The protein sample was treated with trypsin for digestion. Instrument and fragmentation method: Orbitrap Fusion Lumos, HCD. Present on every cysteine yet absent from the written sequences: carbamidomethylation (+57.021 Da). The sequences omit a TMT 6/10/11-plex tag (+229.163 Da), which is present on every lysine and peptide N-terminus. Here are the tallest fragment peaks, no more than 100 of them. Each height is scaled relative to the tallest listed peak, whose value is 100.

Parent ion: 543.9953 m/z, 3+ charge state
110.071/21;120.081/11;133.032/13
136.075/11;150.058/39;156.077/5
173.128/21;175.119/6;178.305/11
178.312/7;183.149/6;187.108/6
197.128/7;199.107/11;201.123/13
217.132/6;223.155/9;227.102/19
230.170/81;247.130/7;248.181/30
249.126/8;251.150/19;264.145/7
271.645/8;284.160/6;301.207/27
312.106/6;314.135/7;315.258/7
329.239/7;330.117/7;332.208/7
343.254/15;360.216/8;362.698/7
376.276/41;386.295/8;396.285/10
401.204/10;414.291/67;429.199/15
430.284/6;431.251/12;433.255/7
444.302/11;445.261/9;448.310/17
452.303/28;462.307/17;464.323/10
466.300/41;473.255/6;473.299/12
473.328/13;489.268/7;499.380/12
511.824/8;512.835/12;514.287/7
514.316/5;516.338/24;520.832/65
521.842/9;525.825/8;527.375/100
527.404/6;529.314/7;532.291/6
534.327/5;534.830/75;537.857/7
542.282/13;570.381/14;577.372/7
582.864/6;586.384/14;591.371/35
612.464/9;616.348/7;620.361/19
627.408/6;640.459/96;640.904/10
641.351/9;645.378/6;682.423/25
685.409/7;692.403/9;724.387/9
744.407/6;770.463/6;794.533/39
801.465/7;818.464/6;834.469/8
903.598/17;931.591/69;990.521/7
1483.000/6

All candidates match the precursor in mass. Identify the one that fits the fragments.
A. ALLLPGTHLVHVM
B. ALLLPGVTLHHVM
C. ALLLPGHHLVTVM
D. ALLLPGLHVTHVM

It's C: ALLLPGHHLVTVM.

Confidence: secure
Identified fragments:
immonium H: 110.071
y(1): 150.058
int VT-CO: 173.128
int VT: 201.123
int HL-CO: 223.155
whole tag: 230.170
y(2): 249.126
int HL: 251.150
b(1): 301.207
a(2): 386.295
b(2): 414.291
int PGHH: 429.199
b(7)²⁺: 466.300
a(3): 499.380
b(8)-H2O²⁺: 525.825
b(3): 527.375
b(8)²⁺: 534.830
int PGHHL: 542.282
b(9)²⁺: 591.371
a(4): 612.464
b(4): 640.459
b(10)²⁺: 640.904
int PGHHLV: 641.351
b(11)-H2O²⁺: 682.423
b(6): 794.533
a(7): 903.598
b(7): 931.591
y(9): 990.521